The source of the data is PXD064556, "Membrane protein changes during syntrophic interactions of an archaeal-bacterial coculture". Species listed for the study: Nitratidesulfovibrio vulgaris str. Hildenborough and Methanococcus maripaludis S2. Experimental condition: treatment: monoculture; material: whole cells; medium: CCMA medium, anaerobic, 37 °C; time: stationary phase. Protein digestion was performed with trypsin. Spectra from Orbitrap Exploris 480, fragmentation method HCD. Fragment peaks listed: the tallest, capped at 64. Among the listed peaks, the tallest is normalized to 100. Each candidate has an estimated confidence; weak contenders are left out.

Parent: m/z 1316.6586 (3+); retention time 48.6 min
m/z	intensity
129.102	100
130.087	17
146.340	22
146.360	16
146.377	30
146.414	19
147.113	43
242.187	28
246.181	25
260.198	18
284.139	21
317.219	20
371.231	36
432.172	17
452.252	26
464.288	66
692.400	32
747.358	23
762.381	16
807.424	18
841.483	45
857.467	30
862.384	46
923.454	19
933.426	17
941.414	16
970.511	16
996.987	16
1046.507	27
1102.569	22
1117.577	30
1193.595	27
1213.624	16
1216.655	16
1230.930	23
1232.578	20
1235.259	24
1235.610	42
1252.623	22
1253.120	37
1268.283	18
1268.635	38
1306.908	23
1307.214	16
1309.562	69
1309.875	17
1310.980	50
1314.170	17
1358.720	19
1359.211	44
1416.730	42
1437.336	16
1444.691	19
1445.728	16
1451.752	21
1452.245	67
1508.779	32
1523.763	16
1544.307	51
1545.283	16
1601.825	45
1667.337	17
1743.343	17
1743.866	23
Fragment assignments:
y1 147.113
y2 246.181
y3 317.219
y4 464.288
y6 692.400
y7 807.424
y13 1523.763
y13++ 762.381
y19++ 1102.569
y22++ 1252.623
y24++ 1358.720
y26++ 1451.752
b2 242.187
b3 371.231
b6 747.358
b7 862.384
b8 933.426
b9 1046.507
b11 1232.578
y1-H2O 129.102
y1-NH3 130.087
b18-NH3++ 970.511
b23-NH3++ 1253.120
p-NH3+++ 1310.980
y24++ 13C 1359.211
y26++ 13C 1452.245
Rank 1: LKEMNMDALADVLGKDVLFYGTPSFRNDDLDFAVK [very likely]
Elemental formula: C177H275N43O55S2; Theoretical neutral mass: 3946.9485 Da; Error: +1.4 ppm; Explained intensity: 47%; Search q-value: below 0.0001; Protein match: Replication protein A (rpa, Q6LYF9); Order not shown by the fragments: L1-K2, M4-M6, A10-D11, V12-L13, G14-D16, V17-T22, P23-D28, L30-D31